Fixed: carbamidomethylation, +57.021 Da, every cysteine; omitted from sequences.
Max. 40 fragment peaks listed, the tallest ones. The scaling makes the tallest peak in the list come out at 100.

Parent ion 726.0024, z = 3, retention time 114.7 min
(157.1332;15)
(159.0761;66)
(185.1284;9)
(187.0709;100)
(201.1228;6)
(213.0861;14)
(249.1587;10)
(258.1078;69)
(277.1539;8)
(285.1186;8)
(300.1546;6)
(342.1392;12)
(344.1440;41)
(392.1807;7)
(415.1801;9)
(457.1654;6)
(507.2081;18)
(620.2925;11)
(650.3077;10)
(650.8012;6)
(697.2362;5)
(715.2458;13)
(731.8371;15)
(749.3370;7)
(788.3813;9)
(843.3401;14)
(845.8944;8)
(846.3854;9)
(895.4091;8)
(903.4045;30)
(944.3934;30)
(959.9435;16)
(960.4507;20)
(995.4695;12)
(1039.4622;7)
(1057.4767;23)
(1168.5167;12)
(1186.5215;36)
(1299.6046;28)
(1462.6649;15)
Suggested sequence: DAALDDLYIELTKEEDGHE, probability 0.99
Monoisotopic mass: 2174.9855 Da | Intensity explained: 92% | Cleavages seen: 15 of 18 | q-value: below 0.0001 | Species: Bacillus atrophaeus
Peak identities:
- AL-CO internal, 157.1332
- a2, 159.0761
- AL internal, 185.1284
- b2, 187.0709
- LY-CO internal, 249.1587
- b3, 258.1078
- LY internal, 277.1539
- y2, 285.1186
- ALD internal, 300.1546
- y3, 342.1392
- LDD internal, 344.1440
- DLY internal, 392.1807
- ALDD internal, 415.1801
- y4, 457.1654
- DDLY internal, 507.2081
- y11++, 650.3077
- y6-H2O, 697.2362
- y6, 715.2458
- y12++, 731.8371
- y13++, 788.3813
- y7, 843.3401
- y14++, 845.8944
- y15++, 903.4045
- y8, 944.3934
- y16++, 959.9435
- y16++ isotope, 960.4507
- y17++, 995.4695
- y9-H2O, 1039.4622
- y9, 1057.4767
- y10-H2O, 1168.5167
- y10, 1186.5215
- y11, 1299.6046
- y12, 1462.6649

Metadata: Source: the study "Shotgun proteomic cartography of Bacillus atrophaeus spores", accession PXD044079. Biological source: Bacillus atrophaeus ATCC 9372. Sample conditions: strain: ATCC 9372; material: spores; extract: SDS-PAGE single band, trypsin digest. Proteolysis was carried out with trypsin. The experiment used Q Exactive HF as its mass spectrometer.